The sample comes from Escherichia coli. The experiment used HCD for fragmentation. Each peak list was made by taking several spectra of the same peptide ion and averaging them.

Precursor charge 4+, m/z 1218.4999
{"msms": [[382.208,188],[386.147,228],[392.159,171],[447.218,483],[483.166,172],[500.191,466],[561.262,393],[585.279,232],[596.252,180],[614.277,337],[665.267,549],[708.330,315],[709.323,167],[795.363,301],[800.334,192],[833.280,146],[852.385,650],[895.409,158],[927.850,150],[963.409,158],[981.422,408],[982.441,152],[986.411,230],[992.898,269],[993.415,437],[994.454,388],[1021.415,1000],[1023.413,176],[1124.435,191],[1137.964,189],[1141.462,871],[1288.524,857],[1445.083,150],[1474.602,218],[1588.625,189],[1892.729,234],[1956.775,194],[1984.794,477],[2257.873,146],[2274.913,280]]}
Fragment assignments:
- 447.22: y(4)
- 2274.91: y(20)
- 1137.96: y(20)^2
- 665.27: b(6)
- 1021.42: b(9)
- 1984.79: b(18)
- 992.90: b(18)^2
- 1124.44: y(10)-H2O
- 2257.87: y(20)-NH3
- 927.85: b(17)-NH3^2
- 993.42: a(9)
- 1956.78: a(18)
- 382.21: internal PANV
- 386.15: internal PGAC(+57.02)
- 500.19: internal PGAC(+57.02)N
Call: SSC(+57.02)SSRPC(+57.02)VPSSC(+57.02)C(+57.02)GTTLPGAC(+57.02)NIPANVGSC(+57.02)NWFC(+57.02)EGSFDGNEK (prob. 0.60); or anything else (prob. 0.40)